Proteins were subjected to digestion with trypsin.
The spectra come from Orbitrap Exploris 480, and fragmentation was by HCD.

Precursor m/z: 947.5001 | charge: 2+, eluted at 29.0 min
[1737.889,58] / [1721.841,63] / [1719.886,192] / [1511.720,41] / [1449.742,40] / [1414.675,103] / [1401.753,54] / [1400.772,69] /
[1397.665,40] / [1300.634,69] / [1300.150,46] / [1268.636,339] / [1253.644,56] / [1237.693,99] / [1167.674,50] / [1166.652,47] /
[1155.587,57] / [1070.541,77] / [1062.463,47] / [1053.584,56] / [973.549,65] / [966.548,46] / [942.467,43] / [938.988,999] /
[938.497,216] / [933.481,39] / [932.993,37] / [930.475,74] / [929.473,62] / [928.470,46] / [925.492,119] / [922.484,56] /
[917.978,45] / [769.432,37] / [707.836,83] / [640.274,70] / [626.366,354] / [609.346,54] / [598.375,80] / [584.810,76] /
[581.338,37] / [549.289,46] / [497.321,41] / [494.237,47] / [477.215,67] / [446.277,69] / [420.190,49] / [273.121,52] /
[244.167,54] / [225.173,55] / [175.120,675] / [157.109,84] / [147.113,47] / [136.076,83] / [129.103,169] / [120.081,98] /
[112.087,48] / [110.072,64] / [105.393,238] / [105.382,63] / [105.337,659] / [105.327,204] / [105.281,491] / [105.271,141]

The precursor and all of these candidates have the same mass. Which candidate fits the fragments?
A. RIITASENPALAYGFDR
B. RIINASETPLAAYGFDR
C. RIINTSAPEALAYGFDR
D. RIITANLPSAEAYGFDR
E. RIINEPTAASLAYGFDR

It is E, RIINEPTAASLAYGFDR. Matched b and y ions per candidate: 9 for A, 10 for B, 12 for C, 8 for D and 16 for E.

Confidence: 0.99
Peak identities: R-NH3 immonium at 112.087 | F immonium at 120.081 | Y immonium at 136.076 | y1-H2O at 157.109 | y1 at 175.120 | y2-NH3 at 273.121 | y3-NH3 at 420.190 | y4-NH3 at 477.215 | y4 at 494.237 | b4 at 497.321 | a5 at 598.375 | b5-NH3 at 609.346 | b5 at 626.366 | y5-NH3 at 640.274 | y8 at 928.470 | precursor-H2O++ at 938.497 | precursor-NH3++ at 938.988 | b9 at 966.548 | b10 at 1053.584 | y10 at 1070.541 | b11 at 1166.652 | b12 at 1237.693 | y12 at 1268.636 | y13 at 1397.665 | b13 at 1400.772 | y14 at 1511.720 | b16 at 1719.886 | y16 at 1737.889